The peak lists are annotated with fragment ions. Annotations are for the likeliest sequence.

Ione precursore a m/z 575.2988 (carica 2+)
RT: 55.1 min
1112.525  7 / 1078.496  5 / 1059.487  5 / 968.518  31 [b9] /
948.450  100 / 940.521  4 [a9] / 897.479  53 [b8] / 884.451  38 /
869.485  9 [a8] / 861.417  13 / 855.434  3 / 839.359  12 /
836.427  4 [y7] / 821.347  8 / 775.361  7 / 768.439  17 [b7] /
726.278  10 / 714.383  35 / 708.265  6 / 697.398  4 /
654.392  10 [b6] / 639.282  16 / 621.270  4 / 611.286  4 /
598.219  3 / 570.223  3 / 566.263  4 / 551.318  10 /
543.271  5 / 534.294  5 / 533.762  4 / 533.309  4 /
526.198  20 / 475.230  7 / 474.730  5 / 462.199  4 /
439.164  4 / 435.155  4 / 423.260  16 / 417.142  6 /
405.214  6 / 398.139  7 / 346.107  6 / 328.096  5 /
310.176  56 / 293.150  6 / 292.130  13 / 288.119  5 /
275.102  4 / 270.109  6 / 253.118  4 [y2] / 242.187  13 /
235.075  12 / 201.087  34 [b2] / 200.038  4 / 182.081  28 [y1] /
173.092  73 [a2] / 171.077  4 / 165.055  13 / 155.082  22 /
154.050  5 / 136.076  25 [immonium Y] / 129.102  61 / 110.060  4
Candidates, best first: {"AEIRAINEAY": 0.99}
Calculated monoisotopic mass: 1148.5826 Da
Explained intensity: 32%
Protein match: Annexin A6 (ANXA6, P08133)
Taxon: Homo sapiens
Precursor neutral mass: 1148.583 Da
Order not fixed by the main ion series: A1-E2, R4-I6
Likely co-fragmented peptide: AESM[+15.9949]YQIKY (2+, m/z 574.77): b3 = 288.119, y2 = 310.176, y3 = 423.260, b4 = 435.155, y4 = 551.318, b5 = 598.219, y5 = 714.383, b6 = 726.278, b7 = 839.359, y6 = 861.417, y7 = 948.450

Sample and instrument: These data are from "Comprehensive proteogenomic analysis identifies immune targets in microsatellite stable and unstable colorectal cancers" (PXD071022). The biological source of the sample is Homo sapiens. Conditions of this sample: material: primary tumor tissue (sigmoid colon); clinical group: colon adenocarcinoma; extract: HLA class I peptides (W6/32 immunoprecipitation). There was no protease digestion in this experiment. Instrument used: Orbitrap Ascend.